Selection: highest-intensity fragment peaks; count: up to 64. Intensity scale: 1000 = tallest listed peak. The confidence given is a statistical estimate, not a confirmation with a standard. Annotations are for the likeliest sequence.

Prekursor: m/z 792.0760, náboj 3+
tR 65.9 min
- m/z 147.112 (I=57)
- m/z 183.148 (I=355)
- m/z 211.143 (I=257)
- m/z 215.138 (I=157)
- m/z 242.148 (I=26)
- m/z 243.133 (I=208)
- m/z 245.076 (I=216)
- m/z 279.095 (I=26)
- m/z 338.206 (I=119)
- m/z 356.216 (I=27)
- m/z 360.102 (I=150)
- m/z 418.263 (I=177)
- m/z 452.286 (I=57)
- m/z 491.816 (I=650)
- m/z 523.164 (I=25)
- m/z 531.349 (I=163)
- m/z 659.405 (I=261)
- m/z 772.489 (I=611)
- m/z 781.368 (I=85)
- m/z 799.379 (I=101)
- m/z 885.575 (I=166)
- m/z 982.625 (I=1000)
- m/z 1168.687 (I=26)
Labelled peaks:
mz,ion
147.112,y1
418.263,y4
531.349,y5
659.405,y6
772.489,y7
885.575,y8
982.625,y9
491.816,y9^2
1168.687,y11
243.133,b2
356.216,b3
799.379,b7
338.206,b3-18
781.368,b7-18
215.138,a2
183.148,internal PI-28
211.143,internal PI
242.148,internal IQ
245.076,internal DE
279.095,internal YD
360.102,internal DED
452.286,internal PIIQ
523.164,internal YDED
Peptide matches: {"ELLADQEYDEDAPIIQISALK": "99%"}
PTMs: none | Chemical formula: C105H168N24O38 | Theoretical neutral mass: 2373.1951 Da | Mass error: +4.6 ppm | Explained intensity: 100% | Backbone bonds with an ion: 11 of 20 | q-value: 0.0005

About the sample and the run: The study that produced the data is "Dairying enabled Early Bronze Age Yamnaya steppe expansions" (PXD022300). The sample: organism: Homo sapiens; material: dental calculus (ancient). Proteins were proteolysed with trypsin. Instrument used: Q Exactive HF.